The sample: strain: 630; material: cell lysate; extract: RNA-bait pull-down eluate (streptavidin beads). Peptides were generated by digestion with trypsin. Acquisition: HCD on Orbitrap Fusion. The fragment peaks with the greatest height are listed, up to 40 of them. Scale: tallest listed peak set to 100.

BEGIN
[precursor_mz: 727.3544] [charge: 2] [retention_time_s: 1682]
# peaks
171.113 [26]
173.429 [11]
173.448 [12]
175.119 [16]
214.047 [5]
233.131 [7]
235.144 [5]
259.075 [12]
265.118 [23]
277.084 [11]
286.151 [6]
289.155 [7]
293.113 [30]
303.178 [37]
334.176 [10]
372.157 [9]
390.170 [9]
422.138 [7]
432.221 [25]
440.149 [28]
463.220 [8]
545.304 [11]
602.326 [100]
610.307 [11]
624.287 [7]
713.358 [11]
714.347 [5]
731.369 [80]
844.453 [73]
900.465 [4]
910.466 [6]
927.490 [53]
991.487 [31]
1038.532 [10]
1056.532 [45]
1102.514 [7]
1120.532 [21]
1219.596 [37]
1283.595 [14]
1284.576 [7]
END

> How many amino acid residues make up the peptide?
It contains 12 residues.

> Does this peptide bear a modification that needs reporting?
Yes, the peptide has oxidation on M5.

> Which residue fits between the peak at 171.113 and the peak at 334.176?
The observed gap, 163.063, agrees with the residue mass of tyrosine (Y), 163.063.

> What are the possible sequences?
AVYEM(+15.99)LEGLEQR (high, 99%)

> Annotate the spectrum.
y1 175.12
y2 303.18
y3 432.22
y4 545.30
y5 602.33
y6 731.37
y7 844.45
y8 991.49
y9 1120.53
y10 1283.60
b2 171.11
b3 334.18
b4 463.22
y2-NH3 286.15
y6-H2O 713.36
y6-NH3 714.35
y8-CH4SO 927.49
y9-CH4SO 1056.53
y9-H2O 1102.51
y10-CH4SO 1219.60
int. EM(+15.99)-H2O 259.08
int. YE-CO 265.12
int. EM(+15.99) 277.08
int. YE 293.11
int. EM(+15.99)L-H2O 372.16
int. EM(+15.99)L 390.17
int. YEM(+15.99)-H2O 422.14
int. YEM(+15.99) 440.15

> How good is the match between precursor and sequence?
A theoretical m/z of 727.3532 puts the error at +1.6 ppm.

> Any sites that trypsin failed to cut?
Missed cleavages: none.

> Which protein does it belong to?
Cysteine synthase (cysK, Q186F0), residues 47 to 58.

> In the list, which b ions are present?
b2, b3 and b4.